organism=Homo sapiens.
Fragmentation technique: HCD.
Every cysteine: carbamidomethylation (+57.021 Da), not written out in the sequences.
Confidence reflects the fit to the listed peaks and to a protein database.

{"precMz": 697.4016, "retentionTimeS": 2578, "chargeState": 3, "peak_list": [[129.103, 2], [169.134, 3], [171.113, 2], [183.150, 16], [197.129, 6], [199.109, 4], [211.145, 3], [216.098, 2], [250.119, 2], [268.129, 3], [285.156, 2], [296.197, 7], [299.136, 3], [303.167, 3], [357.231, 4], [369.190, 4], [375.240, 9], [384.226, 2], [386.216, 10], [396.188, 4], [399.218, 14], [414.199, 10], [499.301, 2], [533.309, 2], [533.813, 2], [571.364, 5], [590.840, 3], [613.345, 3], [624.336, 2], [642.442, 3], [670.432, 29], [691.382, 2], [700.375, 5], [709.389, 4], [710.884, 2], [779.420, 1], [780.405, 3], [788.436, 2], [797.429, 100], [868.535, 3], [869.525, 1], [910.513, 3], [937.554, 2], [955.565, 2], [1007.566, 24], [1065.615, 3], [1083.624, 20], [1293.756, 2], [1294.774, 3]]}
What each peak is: 386.216 is y3 +PNR, 499.301 is y4 +I, 613.345 is y5 +N, 700.375 is y6 +S, 797.429 is y7 +P, 399.218 is y7(2+), 910.513 is y8 +I, 1007.566 is y9 +P, 710.884 is y13(2+), 375.240 is b3 +KFV, 571.364 is b5 +PV, 670.432 is b6 +V, 868.535 is b8 +PT, 955.565 is b9 +S, 1083.624 is b10 +Q, 590.840 is b11(2+) +P, 1293.756 is b12 +I, 369.190 is y3-NH3, 779.420 is y7-H2O, 780.405 is y7-NH3, 357.231 is b3-H2O, 937.554 is b9-H2O, 1065.615 is b10-H2O, 533.309 is b10-H2O(2+), 169.134 is VP-CO internal, 171.113 is PT-CO internal, 183.150 is PI-CO internal, 197.129 is VP internal, 199.109 is PT internal, 211.145 is PI internal, 216.098 is SQ internal, 296.197 is VPV internal, 299.136 is PSN internal, 414.199 is PTSQ internal, 624.336 is PTSQPI internal, 533.813 is b10-H2O(2+)+i
Best candidate: KFVPVVPTSQPIPSNIPNR
Confidence in the match: secure, 99%
Precursor mass error: +7.0 ppm
Bond coverage: 12 of 18
From protein: E3 ubiquitin-protein ligase RNF166 (RNF166, Q96A37)
Taxon: Homo sapiens
Order not fixed by the main ion series: K1-V3, P4-V5, P7-T8, P17-R19